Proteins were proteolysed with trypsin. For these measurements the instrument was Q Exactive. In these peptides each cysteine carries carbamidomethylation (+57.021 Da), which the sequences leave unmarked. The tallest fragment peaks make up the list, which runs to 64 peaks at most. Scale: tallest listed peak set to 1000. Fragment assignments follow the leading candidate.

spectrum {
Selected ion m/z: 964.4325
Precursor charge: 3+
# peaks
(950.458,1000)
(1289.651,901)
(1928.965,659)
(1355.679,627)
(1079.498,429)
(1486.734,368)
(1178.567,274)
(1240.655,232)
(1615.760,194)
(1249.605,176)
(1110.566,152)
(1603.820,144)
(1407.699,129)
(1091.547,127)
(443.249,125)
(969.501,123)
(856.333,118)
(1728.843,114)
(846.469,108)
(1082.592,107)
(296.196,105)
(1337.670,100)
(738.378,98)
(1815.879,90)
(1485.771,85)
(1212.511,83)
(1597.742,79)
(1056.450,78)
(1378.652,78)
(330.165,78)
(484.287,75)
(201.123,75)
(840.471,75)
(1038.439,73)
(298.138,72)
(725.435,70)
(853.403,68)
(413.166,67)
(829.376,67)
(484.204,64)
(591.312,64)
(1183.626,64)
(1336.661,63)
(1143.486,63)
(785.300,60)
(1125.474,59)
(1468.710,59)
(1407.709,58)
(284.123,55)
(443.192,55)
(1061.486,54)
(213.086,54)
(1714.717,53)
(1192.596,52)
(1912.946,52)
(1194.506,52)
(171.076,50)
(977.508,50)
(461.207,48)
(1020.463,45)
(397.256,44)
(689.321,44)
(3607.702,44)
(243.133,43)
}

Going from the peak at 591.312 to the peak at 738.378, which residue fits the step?
The two peaks differ by 147.066; this matches phenylalanine (F), residue mass 147.068.

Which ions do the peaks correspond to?
591.312 [y5], 738.378 [y6 +F], 853.403 [y7 +D], 950.458 [y8 +P], 1079.498 [y9 +E], 1178.567 [y10 +V], 1249.605 [y11 +A], 1378.652 [y12 +E], 785.300 [b6], 856.333 [b7 +A], 1056.450 [b9 +SL], 1143.486 [b10 +S], 1194.506 [b22^2+], 1061.486 [y9-18], 1038.439 [b9-18], 1125.474 [b10-18], 1212.511 [b11-18], 284.123 [internal PDA], 330.165 [internal SIE], 413.166 [internal PDAE], 484.204 [internal PDAEA]

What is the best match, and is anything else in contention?
EHNSMWASLSSPDAEAVEPDFSSIER (confident, 99%)

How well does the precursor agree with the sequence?
That is an error of +1.4 ppm, since the calculated m/z is 964.4311.

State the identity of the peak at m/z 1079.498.
The annotation at m/z 1079.498 is y9, which stands for the last 9 residues (EPDFSSIER), charge 1+.

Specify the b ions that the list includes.
b6, b7, b9, b10 and b22.

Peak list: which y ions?
y5, y6, y7, y8, y9, y10, y11 and y12.